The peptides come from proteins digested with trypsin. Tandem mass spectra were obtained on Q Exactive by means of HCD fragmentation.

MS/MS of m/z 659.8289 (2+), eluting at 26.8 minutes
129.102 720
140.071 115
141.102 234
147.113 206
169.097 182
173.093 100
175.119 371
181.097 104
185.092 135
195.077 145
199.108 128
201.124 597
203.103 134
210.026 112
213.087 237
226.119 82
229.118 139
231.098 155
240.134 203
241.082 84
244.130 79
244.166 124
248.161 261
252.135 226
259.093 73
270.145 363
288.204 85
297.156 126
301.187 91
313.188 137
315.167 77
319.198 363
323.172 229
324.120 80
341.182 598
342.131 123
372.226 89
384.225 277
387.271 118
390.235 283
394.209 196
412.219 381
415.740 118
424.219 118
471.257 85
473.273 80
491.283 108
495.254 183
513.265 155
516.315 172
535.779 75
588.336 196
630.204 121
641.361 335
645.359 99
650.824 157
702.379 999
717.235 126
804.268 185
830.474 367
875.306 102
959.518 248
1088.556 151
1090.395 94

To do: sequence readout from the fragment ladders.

The neutral mass of the precursor (m/z 659.8289, 2+) is 1317.643 Da.

y ladder (C-terminus first), start = water + proton (19.018):
y1 175.119: +156.101 = R
y2 288.204: +113.085 = L/I
y3 387.271: +99.067 = V
y4 516.315: +129.044 = E
y5 645.359: +129.044 = E
y6 702.379: +57.020 = G
y7 830.474: +128.095 = K
y8 959.518: +129.044 = E
y9 1088.556: +129.038 = E
From: last y ion; to: whole peptide (MH+); difference: 230.09 = maybe E + T, or M + V; order not shown

These steps get as far as <gap 230.09>EEKGEEVLR, leaving the gaps open. L is written for L/I.

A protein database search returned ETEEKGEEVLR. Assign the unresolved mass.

ET weighs 230.090, for the gap of 230.09.
Its calculated mass is 1317.641 Da, and the precursor gives 1317.643.

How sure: 0.99
Assignments:
175.12 y1
203.10 a2
213.09 b2-18
231.10 b2
288.20 y2
297.16 EKG-18 internal
315.17 EKG internal
342.13 b3-18
387.27 y3
415.74 y7^2
471.26 y8-18^2
516.32 y4
535.78 y9-18^2
645.36 y5
650.82 precursor-18^2
702.38 y6
830.47 y7
959.52 y8
1088.56 y9